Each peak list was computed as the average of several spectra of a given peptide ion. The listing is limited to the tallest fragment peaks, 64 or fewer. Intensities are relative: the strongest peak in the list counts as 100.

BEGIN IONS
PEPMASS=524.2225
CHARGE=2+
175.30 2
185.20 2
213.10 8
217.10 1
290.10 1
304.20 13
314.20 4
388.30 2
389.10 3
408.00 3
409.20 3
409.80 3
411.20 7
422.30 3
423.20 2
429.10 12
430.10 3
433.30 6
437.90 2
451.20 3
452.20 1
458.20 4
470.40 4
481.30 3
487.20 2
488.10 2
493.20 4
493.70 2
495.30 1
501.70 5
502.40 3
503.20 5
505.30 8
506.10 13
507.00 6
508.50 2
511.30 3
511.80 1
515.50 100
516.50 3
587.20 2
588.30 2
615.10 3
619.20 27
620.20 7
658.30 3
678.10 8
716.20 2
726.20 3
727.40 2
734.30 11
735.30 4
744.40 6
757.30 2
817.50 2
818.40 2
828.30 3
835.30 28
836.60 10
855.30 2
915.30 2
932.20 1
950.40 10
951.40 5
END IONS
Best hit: PDTDWEER (0.99)
Monoisotopic mass: 1046.4305 Da
Cleavages seen: 7 of 7
Protein: Aquaporin-2 (Aqp2, P34080)
Residues: 242-249
Protein's organism: Rattus norvegicus
Order not shown by the fragments: none
What each peak is:
y1: 175.30
b2: 213.10
y2: 304.20
b3: 314.20
b4-H2O: 411.20
b4: 429.10
b4 iso1: 430.10
y3: 433.30
p-H2O++: 515.50
y4: 619.20
y4 iso1: 620.20
b6-H2O: 726.20
y5: 734.30
y5 iso1: 735.30
b6: 744.40
y6-H2O: 817.50
y6: 835.30
y7: 950.40
y7 iso1: 951.40

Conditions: The sample was taken from Rattus norvegicus. Fragmentation technique: CID. Fragment tolerance: 0.5 m/z.